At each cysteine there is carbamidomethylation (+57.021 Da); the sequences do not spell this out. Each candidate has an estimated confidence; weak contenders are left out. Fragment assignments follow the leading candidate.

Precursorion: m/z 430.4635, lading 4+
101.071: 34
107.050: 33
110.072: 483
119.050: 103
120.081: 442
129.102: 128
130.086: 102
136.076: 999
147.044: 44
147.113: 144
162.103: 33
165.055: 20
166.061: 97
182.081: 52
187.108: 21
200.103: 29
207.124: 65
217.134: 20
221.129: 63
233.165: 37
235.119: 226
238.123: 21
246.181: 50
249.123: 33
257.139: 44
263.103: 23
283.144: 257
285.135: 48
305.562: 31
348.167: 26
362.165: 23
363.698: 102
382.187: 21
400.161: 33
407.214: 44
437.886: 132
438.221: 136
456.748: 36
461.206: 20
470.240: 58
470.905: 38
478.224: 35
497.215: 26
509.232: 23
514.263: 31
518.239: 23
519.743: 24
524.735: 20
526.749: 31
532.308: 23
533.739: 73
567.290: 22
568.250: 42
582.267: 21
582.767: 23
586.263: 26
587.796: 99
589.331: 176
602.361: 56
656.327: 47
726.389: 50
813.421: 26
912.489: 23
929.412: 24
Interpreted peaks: y1 +K 147.113 | y2 +V 246.181 | y5 +SAQ 532.308 | y6 +G 589.331 | y7 +H 726.389 | y7^2 363.698 | y8 +S 813.421 | y8^2 407.214 | y9 +V 912.489 | y9^2 456.748 | y10^2 +D 514.263 | y11^2 +F 587.796 | y12^2 +H 656.327 | y12^3 437.886 | y13^3 +P 470.240 | y1-H2O 129.102 | y1-NH3 130.086 | a2 283.144 | int. VS 187.108 | int. AQ 200.103 | int. PH-CO 207.124 | int. PH 235.119 | int. HF-CO 257.139 | int. FD 263.103 | int. HF 285.135 | int. FPH 382.187 | int. HFD 400.161 | int. PHFD 497.215 | Imm-Q 101.071 | Imm-H 110.072 | Imm-F 120.081 | Imm-Y 136.076 | y12^3+i 438.221
Rank 1: YFPHFDVSHGSAQVK, probability 0.99
Modified residues: none | Precursor mass error: +2.1 ppm | Backbone bonds with an ion: 11 of 14 | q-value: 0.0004 | Precursor neutral mass: 1717.825 Da | Cleavage: one end was not made by the enzyme | Order taken from the database: Y1-F2, S11-Q13

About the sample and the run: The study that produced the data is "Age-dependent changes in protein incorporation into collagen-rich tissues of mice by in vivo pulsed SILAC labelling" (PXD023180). This sample is of Mus musculus origin. Experimental condition: treatment: pulsed SILAC heavy lysine diet. Protease for the digest: trypsin. Tandem mass spectra were obtained by HCD.